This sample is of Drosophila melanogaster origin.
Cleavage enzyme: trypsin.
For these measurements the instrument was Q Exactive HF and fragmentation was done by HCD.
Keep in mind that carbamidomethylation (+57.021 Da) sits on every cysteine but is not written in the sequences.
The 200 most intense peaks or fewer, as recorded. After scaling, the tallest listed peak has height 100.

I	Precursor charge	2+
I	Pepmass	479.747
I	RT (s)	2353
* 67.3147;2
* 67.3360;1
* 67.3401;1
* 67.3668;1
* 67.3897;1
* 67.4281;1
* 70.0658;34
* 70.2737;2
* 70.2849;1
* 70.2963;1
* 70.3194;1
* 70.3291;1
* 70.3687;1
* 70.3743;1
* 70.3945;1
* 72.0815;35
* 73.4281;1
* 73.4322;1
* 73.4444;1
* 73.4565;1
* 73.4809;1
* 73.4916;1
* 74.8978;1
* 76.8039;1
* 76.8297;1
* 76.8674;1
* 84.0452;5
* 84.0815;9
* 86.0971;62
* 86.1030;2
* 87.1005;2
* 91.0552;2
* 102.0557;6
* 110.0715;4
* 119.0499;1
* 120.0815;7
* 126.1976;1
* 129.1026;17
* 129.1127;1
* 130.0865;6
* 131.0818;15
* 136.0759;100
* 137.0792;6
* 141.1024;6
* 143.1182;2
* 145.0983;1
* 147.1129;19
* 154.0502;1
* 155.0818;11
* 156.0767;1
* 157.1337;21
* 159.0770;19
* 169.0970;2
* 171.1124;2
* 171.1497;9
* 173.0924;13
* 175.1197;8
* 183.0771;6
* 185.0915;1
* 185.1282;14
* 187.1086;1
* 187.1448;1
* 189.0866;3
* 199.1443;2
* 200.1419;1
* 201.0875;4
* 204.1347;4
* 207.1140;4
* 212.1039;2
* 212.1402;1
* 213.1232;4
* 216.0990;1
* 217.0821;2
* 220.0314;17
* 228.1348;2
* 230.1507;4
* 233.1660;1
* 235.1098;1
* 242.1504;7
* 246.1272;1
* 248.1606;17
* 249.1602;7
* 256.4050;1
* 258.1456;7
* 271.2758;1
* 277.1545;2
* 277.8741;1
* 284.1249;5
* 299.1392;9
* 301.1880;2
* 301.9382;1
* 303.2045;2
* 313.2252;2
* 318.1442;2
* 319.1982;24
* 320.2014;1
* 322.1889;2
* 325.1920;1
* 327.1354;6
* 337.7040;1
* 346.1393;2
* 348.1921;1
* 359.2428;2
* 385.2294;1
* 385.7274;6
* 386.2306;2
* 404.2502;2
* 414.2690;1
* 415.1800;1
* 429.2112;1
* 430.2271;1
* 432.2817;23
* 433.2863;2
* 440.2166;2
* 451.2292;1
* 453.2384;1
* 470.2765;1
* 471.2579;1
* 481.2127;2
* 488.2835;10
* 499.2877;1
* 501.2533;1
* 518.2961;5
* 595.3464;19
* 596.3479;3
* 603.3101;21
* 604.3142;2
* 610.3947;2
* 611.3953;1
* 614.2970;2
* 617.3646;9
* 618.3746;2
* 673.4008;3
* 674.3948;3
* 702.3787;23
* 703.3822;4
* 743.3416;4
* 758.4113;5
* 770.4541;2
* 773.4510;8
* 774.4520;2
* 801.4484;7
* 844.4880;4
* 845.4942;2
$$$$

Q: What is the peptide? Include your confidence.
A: EAYYIATK
P(correct): 99%

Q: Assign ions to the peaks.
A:
  147.11 y1+
  248.16 y2+
  319.20 y3+
  432.28 y4+
  595.35 y5+
  758.41 y6+
  201.09 b2+
  129.10 y1-H2O+
  130.09 y1-NH3+
  230.15 y2-H2O+
  301.19 y3-H2O+
  414.27 y4-H2O+
  183.08 b2-H2O+
  346.14 b3-H2O+
  102.06 a1+
  173.09 a2+
  157.13 internal IA-CO
  185.13 internal IA
  207.11 internal AY-CO
  235.11 internal AY
  249.16 internal YI-CO
  277.15 internal YI
  299.14 internal YY-CO
  327.14 internal YY
  348.19 internal YIA
  440.22 internal YYI
  84.05 immonium E-H2O
  84.08 immonium K-NH3
  86.10 immonium L/I
  136.08 immonium Y
  87.10 immonium L/I isotope
  137.08 immonium Y isotope
  320.20 y3+ isotope
  433.29 y4+ isotope
  596.35 y5+ isotope
Probable co-eluting peptide: SAVVDEAIR (2+), giving b2+ 159.08, y1+ 175.12, b3+ 258.15, y3+ 359.24, y4+ 488.28, y5+ 603.31, y6+ 702.38, y7+ 801.45